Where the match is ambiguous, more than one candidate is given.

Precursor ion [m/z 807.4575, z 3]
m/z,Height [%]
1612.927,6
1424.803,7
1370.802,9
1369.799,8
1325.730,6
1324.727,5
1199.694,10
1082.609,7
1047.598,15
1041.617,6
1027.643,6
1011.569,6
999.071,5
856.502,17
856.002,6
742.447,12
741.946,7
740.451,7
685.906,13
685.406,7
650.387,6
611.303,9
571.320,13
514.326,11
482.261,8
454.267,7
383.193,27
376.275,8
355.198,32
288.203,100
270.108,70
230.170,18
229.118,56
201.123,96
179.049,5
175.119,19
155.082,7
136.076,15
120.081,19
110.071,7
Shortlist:
* DIVPGDIVEIAVGDK[TMT6plex]VPADIR 99%
Formula: C105[13C]4H183N26[15N]O34; Calculated mass: 2419.3525 Da; Precursor error: -0.8 ppm; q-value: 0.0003; Precursor neutral mass: 2419.351 Da; Stretches of unproven order: D1-I2, V3-G5, D6-I7, V8-E9, A11-V12, G13-D14, K15-V16, P17-D19
Marked peaks:
175.119 y1 +R
288.203 y2 +I
571.320 y5 +PAD
1027.643 y7 +K[TMT6plex]V
514.326 y7²⁺
1199.694 y9 +GD
1369.799 y11 +AV
685.406 y11²⁺
741.946 y12²⁺ +I
856.002 y14²⁺ +VE
229.118 b2 +DI
482.261 b5 +VPG
201.123 a2
454.267 a5
155.082 internal PG
270.108 internal PGD
383.193 internal PGDI
611.303 internal PGDIVE
230.170 cleaved tag
742.447 y12²⁺ M+1
1370.802 y11 M+1

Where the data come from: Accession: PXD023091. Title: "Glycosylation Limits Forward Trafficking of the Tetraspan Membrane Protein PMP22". The sample comes from Homo sapiens. Enzyme: trypsin. Note that fragmentation was by HCD.